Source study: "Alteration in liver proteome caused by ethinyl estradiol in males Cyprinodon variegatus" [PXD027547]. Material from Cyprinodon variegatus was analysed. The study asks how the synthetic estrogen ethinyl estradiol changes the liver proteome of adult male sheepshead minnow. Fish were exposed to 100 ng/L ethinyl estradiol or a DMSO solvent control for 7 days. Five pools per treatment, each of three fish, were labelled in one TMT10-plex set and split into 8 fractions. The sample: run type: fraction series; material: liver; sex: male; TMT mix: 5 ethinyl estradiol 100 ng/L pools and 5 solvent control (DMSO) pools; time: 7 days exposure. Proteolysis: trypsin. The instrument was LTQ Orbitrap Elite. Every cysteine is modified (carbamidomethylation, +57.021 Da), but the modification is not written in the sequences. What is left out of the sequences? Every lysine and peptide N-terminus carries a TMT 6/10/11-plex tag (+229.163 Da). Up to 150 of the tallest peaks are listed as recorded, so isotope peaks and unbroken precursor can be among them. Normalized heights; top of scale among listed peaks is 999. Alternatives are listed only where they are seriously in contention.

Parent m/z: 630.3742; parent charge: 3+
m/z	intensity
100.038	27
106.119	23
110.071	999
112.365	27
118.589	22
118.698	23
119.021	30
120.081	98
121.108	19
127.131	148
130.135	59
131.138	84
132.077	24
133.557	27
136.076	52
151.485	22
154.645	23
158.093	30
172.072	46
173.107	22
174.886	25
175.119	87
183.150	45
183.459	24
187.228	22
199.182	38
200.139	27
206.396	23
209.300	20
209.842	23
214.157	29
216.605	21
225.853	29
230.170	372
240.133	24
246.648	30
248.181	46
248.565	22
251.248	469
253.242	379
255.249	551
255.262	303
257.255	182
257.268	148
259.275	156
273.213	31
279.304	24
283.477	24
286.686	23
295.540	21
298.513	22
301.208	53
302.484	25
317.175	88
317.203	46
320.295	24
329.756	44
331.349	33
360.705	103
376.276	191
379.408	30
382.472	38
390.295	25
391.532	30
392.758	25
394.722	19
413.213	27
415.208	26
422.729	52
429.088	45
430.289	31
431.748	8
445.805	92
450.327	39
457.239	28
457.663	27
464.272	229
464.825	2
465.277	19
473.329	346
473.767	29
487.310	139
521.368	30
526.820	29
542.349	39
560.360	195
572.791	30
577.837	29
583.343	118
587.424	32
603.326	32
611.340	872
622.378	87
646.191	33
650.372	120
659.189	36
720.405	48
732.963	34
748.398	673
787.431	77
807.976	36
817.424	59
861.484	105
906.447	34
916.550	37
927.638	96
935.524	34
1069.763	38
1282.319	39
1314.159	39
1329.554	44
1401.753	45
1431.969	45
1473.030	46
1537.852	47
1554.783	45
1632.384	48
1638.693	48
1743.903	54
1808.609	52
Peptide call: AYFHLLNQISPK (confident)
PTMs: only the fixed ones; Molecular formula: C84[13C]8H143N19[15N]2O21; Calculated monoisotopic mass: 1888.0976 Da; Mass error: +1.7 ppm; Share of listed intensity explained: 45%; Backbone bonds with an ion: 8 of 11; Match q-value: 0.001; Protein: Plastin-3 (A0A3Q2G5Y3); Precursor neutral mass: 1888.101 Da; Order not shown by the fragments: L6-I9
Marked peaks: 376.276 y1+, 473.329 y2+, 560.360 y3+, 301.208 b1+, 464.272 b2+, 611.340 b3+, 748.398 b4+, 861.484 b5+, 542.349 y3-H2O+, 273.213 a1+, 583.343 a3+, 720.405 a4+, 110.071 immonium H, 120.081 immonium F, 136.076 immonium Y, 230.170 cleaved tag, 127.131 reporter ion, 130.135 reporter ion, 131.138 reporter ion, 465.277 b2+ iso1